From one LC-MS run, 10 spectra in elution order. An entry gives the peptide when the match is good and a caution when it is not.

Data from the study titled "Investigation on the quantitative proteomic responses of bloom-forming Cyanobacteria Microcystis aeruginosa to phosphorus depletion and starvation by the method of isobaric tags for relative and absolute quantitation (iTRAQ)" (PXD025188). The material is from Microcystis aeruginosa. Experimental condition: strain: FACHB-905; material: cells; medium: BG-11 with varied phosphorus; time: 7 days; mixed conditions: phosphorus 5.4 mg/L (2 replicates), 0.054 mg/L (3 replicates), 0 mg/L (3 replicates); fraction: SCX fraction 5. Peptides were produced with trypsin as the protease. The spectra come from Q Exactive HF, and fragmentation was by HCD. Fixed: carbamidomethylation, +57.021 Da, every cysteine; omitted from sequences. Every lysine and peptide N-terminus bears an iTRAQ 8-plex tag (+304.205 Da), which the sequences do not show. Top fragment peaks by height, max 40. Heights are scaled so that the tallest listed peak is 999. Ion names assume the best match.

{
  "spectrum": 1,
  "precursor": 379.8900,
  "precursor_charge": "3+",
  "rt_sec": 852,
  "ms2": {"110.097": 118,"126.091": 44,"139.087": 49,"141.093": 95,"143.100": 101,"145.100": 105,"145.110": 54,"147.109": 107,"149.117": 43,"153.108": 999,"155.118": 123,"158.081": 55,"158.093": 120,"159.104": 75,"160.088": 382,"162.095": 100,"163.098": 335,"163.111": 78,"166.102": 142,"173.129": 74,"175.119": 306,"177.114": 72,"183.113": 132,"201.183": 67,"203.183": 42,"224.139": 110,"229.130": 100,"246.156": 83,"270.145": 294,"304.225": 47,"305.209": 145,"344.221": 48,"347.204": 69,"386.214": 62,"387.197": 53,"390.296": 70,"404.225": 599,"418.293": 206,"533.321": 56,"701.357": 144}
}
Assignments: none
Top hit: none found

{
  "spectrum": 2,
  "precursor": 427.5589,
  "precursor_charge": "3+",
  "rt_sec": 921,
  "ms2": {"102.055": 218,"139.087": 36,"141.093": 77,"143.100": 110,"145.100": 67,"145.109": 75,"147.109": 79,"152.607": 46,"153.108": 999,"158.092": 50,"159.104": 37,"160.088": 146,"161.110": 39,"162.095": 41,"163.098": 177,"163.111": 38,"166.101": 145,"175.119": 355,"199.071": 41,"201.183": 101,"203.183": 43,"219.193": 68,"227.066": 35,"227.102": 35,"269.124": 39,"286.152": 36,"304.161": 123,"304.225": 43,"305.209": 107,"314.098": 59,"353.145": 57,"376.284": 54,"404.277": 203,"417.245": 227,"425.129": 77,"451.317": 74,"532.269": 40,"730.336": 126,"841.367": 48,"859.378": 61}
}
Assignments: 175.119 -> y1, 304.161 -> y2, 417.245 -> y3, 532.269 -> y4, 404.277 -> b1, 158.092 -> y1-NH3, 286.152 -> y2-H2O, 730.336 -> y6-H2O, 859.378 -> y7-H2O, 376.284 -> a1, 102.055 -> immonium E
Top hit: VEDTDLER
Conf.: fairly confident, 90%
Monoisotopic mass: 1279.6563 Da
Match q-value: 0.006
Taxon: Microcystis aeruginosa

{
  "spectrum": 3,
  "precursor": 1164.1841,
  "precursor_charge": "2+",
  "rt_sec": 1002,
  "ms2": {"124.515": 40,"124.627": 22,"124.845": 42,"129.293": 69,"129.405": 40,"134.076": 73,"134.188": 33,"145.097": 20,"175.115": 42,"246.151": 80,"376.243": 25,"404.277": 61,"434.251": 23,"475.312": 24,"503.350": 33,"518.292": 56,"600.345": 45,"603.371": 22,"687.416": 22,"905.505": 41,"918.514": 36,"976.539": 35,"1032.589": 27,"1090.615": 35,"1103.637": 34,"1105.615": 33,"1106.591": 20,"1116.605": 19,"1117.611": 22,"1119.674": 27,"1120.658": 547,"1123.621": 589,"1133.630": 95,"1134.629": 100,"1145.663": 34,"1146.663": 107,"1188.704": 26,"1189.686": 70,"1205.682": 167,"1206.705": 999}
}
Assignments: none
Top hit: unassigned

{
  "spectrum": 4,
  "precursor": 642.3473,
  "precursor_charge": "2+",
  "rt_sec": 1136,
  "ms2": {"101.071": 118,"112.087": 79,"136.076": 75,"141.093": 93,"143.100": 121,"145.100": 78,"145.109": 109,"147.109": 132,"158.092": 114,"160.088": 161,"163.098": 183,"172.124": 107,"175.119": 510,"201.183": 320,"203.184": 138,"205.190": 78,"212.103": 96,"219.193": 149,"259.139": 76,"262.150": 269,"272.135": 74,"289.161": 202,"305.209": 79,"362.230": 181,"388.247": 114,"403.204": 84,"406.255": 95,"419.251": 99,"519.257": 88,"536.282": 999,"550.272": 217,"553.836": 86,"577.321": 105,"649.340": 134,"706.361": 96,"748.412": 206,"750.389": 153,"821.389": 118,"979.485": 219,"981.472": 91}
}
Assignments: 175.119 -> y1, 536.282 -> y4, 406.255 -> b1, 748.412 -> b4, 158.092 -> y1-NH3, 259.139 -> y2-NH3, 519.257 -> y4-NH3, 112.087 -> immonium R-NH3, 136.076 -> immonium Y
Top hit: TLNDPYTR
Conf.: tentative, 50%

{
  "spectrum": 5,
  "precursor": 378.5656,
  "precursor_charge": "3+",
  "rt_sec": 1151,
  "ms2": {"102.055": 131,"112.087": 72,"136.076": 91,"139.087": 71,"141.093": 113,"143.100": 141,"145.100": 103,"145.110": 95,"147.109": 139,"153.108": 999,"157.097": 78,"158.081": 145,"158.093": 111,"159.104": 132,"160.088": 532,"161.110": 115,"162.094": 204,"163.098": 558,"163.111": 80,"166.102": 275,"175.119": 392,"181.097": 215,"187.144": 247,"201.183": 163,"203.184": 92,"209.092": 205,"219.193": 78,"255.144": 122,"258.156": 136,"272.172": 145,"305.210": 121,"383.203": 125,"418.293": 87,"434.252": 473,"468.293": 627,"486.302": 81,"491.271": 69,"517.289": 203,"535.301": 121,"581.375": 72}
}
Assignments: 175.119 -> y1, 272.172 -> y2, 486.302 -> y4, 434.252 -> b1, 535.301 -> b2, 158.093 -> y1-NH3, 255.144 -> y2-NH3, 468.293 -> y4-H2O, 581.375 -> y5-H2O, 517.289 -> b2-H2O, 102.055 -> immonium E, 112.087 -> immonium R-NH3, 305.210 -> whole tag
Top hit: ETILTPR
Conf.: fairly confident, 85%
Monoisotopic mass: 1132.6759 Da
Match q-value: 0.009
Taxon: Microcystis aeruginosa

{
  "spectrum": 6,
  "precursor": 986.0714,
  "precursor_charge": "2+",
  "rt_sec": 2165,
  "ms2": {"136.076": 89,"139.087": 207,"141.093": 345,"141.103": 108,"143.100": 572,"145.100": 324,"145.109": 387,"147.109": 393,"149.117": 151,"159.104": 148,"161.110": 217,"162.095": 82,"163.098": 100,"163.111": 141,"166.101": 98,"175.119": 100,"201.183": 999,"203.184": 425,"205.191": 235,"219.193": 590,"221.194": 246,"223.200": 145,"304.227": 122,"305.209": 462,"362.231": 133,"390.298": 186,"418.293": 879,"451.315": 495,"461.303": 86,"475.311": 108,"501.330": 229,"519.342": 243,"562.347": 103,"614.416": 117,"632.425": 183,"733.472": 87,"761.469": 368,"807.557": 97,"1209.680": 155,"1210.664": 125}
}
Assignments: 451.315 -> y1, 1210.664 -> y8, 418.293 -> b1, 519.342 -> b2, 632.425 -> b3, 761.469 -> b4, 562.347 -> y2-H2O, 501.330 -> b2-H2O, 614.416 -> b3-H2O, 390.298 -> a1, 733.472 -> a4, 305.209 -> whole tag
Top hit: ITLEPLASFDEK
Conf.: leaning, 65%

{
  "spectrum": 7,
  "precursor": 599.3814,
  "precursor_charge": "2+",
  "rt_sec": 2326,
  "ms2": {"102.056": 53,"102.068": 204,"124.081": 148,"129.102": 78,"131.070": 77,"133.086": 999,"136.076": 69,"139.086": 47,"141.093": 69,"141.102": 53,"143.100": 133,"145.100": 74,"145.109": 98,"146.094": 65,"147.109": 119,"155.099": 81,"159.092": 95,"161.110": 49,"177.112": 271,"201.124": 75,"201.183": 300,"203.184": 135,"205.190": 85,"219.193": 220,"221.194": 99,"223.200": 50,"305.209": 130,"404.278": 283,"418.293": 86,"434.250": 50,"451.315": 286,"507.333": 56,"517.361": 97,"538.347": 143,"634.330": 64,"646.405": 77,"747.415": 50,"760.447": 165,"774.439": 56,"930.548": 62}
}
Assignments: none
Top hit: not identified

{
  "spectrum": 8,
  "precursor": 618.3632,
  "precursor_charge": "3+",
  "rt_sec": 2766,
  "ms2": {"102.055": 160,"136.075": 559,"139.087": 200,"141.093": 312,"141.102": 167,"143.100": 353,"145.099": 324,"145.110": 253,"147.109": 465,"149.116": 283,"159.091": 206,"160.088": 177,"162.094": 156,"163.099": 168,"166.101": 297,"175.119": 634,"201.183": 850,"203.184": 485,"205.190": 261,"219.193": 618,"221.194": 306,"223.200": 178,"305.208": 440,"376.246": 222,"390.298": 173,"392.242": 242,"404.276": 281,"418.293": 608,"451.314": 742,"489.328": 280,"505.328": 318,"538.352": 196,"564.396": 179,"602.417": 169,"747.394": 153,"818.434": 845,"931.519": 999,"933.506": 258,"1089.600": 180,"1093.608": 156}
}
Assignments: none
Top hit: none found

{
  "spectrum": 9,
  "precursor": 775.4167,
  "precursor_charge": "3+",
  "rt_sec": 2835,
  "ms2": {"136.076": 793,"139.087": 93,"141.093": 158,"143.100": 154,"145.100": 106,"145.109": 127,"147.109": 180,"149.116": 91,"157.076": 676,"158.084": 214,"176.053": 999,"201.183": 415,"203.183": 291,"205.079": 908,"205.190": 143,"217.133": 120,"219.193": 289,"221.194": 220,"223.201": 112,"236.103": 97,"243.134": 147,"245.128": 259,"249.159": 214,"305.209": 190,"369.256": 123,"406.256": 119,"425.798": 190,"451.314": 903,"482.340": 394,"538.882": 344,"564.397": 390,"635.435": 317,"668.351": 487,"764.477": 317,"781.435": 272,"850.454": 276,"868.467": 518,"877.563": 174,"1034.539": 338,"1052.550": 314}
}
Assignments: none
Top hit: no confident match

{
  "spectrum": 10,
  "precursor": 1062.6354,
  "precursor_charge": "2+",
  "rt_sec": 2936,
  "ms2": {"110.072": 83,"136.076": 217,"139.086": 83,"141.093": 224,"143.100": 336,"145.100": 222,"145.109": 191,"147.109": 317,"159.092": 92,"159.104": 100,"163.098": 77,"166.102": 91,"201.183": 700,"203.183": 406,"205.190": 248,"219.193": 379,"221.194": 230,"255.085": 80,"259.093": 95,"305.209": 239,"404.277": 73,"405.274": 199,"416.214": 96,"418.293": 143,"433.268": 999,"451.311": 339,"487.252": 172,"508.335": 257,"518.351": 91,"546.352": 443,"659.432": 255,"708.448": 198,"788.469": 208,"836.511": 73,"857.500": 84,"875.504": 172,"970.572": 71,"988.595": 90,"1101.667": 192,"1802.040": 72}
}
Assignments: none
Top hit: none found